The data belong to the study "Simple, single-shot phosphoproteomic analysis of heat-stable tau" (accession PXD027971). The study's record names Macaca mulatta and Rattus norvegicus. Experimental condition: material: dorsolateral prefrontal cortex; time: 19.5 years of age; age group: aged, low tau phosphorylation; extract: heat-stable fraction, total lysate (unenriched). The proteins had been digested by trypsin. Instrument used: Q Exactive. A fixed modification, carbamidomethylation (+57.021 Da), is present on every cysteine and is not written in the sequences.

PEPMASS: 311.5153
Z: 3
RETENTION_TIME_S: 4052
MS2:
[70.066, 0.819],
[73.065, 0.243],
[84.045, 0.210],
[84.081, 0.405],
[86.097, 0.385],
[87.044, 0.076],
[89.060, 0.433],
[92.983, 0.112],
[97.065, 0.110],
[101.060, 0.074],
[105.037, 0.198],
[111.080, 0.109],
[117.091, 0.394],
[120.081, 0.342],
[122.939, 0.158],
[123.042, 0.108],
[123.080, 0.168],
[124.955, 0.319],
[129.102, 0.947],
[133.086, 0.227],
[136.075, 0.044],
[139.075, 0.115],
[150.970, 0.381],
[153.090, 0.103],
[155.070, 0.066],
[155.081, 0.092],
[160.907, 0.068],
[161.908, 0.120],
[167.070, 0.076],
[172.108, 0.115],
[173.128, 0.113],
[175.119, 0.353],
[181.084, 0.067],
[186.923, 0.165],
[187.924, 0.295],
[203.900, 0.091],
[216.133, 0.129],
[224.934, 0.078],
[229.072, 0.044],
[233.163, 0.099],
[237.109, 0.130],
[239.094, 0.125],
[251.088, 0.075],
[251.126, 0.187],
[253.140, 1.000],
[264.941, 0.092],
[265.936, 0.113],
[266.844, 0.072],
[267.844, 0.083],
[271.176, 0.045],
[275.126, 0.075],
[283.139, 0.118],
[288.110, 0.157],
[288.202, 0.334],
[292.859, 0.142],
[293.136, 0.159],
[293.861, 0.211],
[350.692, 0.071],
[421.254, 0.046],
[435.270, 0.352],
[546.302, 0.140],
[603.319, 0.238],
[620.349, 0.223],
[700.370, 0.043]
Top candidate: SKPGQFIR - 99%
PTMs: none | Formula: C42H69N13O11 | Calculated monoisotopic mass: 931.5240 Da | Intensity explained: 33% | Backbone bonds with an ion: 5 of 7 | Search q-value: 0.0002 | Neutral mass: 931.524 Da | Order not shown by the fragments: S1-K2, G4-Q5
Assignments: 70.07 P immonium; 84.05 Q-NH3 immonium; 84.08 K-NH3 immonium; 86.10 L/I immonium; 120.08 F immonium; 175.12 y1; 216.13 b2; 271.18 y2-NH3; 283.14 internal PGQ; 288.20 y2; 350.69 y6-NH3 2+; 435.27 y3; 546.30 y4-NH3; 603.32 y5-NH3; 620.35 y5; 700.37 y6-NH3